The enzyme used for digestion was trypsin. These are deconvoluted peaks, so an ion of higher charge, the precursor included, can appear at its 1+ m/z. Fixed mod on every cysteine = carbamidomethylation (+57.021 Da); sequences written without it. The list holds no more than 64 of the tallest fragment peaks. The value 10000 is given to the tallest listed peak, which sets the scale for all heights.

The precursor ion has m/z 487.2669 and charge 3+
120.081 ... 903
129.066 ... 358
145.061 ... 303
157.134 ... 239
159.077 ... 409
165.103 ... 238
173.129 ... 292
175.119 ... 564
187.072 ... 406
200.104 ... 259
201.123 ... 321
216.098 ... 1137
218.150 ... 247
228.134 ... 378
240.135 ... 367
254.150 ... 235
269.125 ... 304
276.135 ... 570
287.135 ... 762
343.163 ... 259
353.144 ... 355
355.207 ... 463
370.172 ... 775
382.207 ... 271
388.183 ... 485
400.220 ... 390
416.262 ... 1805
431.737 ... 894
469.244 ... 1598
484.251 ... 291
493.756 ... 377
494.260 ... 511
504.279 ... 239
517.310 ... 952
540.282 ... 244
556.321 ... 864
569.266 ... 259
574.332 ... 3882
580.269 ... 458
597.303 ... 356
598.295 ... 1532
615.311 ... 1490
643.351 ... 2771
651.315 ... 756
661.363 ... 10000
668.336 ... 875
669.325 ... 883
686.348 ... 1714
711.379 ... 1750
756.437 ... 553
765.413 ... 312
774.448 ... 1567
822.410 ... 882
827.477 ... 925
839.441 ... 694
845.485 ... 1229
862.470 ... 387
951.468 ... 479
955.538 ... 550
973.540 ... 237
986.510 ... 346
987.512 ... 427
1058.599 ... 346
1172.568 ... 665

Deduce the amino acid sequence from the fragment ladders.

The precursor ion (m/z 487.2669, charge 3+) has a neutral mass of 1458.779 Da.

Series: y; read from: C-terminus; start: water plus a proton (19.018):
y1 175.119: +156.101 = R
y? 416.262: +241.143 = a gap, perhaps L/I + Q
y? 517.310: +101.048 = T
y? 574.332: +57.022 = G
y? 661.363: +87.031 = S
y? 774.448: +113.085 = L/I
y? 845.485: +71.037 = A
y? 973.540: +128.055 = Q
Mass difference, last y ion to MH+: 486.25 = an unassigned stretch

b ladder, starting at 1.007 for a proton, read from the N-terminus:
b2 216.098: +215.091 = a gap, perhaps N + T, or Q + S
b3 287.135: +71.037 = A
b4 388.183: +101.048 = T
b6 615.311: +227.128 = a gap, perhaps A + R, or L/I + N, or Q + V
b7 686.348: +71.037 = A

From b 388.183, y 973.540 and the neutral mass: 99.07 = V

That gives [215.091]ATVQALSGT[241.143]R; these steps do not settle the rest. Leu and Ile weigh the same, so both are written L.

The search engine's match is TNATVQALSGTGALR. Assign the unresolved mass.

TN weighs 215.091, for the gap of 215.091.
GAL weighs 241.143, for the gap of 241.143.
Calculated mass 1458.779 Da; observed 1458.779 Da.

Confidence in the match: 99%
Peak labels:
175.119  y1+
416.262  y4+
517.310  y5+
574.332  y6+
661.363  y7+
774.448  y8+
845.485  y9+
973.540  y10+
216.098  b2+
287.135  b3+
388.183  b4+
615.311  b6+
686.348  b7+
556.321  y6-H2O+
643.351  y7-H2O+
756.437  y8-H2O+
827.477  y9-H2O+
955.538  y10-H2O+
269.125  b3-H2O+
370.172  b4-H2O+
469.244  b5-H2O+
597.303  b6-H2O+
668.336  b7-H2O+
669.325  b7-NH3+
129.066  internal-GA
145.061  internal-SG
159.077  internal-GT
173.129  internal-TV-CO
200.104  internal-QA
201.123  internal-TV
228.134  internal-VQ
400.220  internal-ATVQ